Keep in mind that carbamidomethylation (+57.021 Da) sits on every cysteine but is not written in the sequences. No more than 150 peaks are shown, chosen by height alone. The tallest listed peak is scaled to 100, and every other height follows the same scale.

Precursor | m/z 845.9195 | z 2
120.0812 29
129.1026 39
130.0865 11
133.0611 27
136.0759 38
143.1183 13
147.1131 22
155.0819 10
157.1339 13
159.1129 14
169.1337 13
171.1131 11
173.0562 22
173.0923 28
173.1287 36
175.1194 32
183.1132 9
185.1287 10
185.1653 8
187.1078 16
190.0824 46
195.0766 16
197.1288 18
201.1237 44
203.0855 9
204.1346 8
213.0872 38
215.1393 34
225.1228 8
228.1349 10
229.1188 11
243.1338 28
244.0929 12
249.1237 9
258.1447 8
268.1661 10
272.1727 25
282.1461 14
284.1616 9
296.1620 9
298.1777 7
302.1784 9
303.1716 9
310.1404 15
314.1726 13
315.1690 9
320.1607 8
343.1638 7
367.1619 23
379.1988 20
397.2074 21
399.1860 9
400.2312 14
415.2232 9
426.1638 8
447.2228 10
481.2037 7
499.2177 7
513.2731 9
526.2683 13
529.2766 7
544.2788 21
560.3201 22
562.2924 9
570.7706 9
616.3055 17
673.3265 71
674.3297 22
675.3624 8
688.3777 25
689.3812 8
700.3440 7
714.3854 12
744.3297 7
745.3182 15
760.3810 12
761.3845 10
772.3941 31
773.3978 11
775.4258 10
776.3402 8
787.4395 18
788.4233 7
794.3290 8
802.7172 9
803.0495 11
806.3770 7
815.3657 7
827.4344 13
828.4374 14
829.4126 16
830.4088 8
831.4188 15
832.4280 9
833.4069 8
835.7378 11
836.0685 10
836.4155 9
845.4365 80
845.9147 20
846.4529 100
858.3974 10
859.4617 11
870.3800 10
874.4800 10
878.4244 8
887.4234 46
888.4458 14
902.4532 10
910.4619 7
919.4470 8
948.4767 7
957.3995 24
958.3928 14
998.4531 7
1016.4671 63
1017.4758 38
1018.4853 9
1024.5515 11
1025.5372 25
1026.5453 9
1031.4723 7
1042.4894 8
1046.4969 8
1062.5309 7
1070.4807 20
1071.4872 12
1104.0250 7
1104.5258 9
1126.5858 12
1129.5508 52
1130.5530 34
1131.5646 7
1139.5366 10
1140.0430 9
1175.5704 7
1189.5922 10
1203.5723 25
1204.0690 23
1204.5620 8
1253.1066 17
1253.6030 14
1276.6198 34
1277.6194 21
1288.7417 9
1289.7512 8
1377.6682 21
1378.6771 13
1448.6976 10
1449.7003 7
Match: ELATFLEDVGSEQPR, very strong, 99%
Modifications: none; Molecular formula: C73H115N19O27; Theoretical neutral mass: 1689.8210 Da; Precursor mass error: +2.0 ppm; Explained intensity: 33%; Bonds covered: 13 of 14; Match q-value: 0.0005; Precursor neutral mass: 1689.824 Da
Fragment ions:
120.0812: imm F
175.1194: y(1)
215.1393: a(2)
225.1228: b(2)-H2O
243.1338: b(2)
272.1727: y(2)
296.1620: b(3)-H2O
314.1726: b(3)
320.1607: internal-ATF
397.2074: b(4)-H2O
400.2312: y(3)
415.2232: b(4)
529.2766: y(4)
544.2788: b(5)-H2O
562.2924: b(5)
616.3055: y(5)
673.3265: y(6)
674.3297: y(6) 13C
772.3941: y(7)
773.3978: y(7) 13C
845.9147: precursor^2+
887.4234: y(8)
919.4470: b(8)
998.4531: y(9)-H2O
1016.4671: y(9)
1017.4758: y(9) 13C
1018.4853: y(9) 13C2
1129.5508: y(10)
1130.5530: y(10) 13C
1131.5646: y(10) 13C2
1276.6198: y(11)
1277.6194: y(11) 13C
1377.6682: y(12)
1378.6771: y(12) 13C
1448.6976: y(13)
1449.7003: y(13) 13C

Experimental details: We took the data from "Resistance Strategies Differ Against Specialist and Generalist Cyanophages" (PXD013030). Experimental condition: organism: Synechococcus; treatment: cyanophage infection. Protein digestion was performed with trypsin. Fragmentation was carried out by HCD, with Q Exactive as the instrument.